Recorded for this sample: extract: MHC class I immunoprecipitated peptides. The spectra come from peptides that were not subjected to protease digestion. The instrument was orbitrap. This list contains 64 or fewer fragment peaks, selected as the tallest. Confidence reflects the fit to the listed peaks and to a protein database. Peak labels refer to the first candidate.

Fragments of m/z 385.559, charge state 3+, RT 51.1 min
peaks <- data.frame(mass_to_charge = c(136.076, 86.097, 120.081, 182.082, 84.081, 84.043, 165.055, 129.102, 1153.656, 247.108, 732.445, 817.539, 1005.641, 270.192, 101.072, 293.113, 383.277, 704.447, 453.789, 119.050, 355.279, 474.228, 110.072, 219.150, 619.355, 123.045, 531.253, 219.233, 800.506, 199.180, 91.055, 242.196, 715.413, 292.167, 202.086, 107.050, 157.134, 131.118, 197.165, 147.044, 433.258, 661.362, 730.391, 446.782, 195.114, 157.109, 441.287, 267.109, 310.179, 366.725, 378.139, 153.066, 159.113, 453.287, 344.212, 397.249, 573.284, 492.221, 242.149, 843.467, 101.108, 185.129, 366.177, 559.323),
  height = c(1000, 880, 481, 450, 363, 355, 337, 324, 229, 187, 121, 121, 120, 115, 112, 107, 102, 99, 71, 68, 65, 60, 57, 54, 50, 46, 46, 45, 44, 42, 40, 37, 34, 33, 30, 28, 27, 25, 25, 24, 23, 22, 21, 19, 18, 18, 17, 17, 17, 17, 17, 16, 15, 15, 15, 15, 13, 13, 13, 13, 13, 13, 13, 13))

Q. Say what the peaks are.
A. 84.081: K-NH3 immonium, 86.097: L/I immonium, 101.072: Q immonium, 101.108: a1, 136.076: Y immonium, 182.082: y1, 292.167: b2, 293.113: y2-NH3, 310.179: b5++, 366.725: b6++, 441.287: int(KQAL), 619.355: b5, 704.447: a6, 715.413: b6-NH3, 732.445: b6

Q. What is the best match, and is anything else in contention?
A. KYKQALLQY
Conf.: 0.98

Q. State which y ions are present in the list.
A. y1.